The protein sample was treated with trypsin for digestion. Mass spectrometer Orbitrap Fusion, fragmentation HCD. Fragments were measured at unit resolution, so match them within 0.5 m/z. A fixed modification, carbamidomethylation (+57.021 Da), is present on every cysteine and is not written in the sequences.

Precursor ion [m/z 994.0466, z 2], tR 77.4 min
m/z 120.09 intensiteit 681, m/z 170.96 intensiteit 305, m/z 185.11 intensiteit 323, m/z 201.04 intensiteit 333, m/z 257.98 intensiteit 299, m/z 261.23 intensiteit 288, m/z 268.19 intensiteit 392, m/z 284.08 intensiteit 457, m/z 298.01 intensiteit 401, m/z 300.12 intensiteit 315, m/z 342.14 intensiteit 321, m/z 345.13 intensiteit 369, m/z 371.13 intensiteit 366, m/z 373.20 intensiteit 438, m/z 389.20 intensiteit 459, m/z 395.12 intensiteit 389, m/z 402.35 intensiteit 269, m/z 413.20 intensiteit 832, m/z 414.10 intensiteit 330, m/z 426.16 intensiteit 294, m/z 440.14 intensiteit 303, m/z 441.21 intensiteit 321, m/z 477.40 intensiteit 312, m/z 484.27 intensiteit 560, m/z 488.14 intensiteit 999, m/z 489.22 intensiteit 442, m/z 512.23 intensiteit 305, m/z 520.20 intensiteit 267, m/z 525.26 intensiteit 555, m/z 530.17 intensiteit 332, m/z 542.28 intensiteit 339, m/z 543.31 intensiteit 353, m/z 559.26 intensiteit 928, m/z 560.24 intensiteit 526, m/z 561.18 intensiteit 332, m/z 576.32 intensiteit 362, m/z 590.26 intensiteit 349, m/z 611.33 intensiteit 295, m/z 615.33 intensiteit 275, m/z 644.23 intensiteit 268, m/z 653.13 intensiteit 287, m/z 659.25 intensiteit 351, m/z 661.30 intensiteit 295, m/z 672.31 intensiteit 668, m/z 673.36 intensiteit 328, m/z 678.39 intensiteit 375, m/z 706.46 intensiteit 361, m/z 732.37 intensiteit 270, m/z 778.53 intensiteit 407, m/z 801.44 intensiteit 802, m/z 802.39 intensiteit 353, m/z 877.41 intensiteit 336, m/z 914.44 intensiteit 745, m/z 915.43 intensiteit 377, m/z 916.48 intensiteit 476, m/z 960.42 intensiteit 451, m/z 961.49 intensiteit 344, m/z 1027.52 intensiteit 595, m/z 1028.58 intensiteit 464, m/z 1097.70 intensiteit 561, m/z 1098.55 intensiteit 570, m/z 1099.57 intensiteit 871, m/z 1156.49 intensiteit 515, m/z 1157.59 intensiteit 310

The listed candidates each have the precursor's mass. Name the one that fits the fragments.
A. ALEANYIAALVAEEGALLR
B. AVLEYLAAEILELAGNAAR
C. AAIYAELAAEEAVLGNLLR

Choice B, AVLEYLAAEILELAGNAAR.

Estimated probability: 99%
Fragment matches:
b_2+ 170.96
b_3+ 284.08
b_4-H2O+ 395.12
b_4+ 413.20
y_5+ 488.14
y_5+ M+1 489.22
y_6+ 559.26
b_5+ 576.32
a_6+ 661.30
y_7+ 672.31
y_7+ M+1 673.36
y_14++ 706.46
a_7+ 732.37
y_8+ 801.44
y_8+ M+1 802.39
y_9+ 914.44
y_9+ M+1 915.43
b_9+ 960.42
b_9+ M+1 961.49
y_10+ 1027.52
y_10+ M+1 1028.58
y_11+ 1156.49
y_11+ M+1 1157.59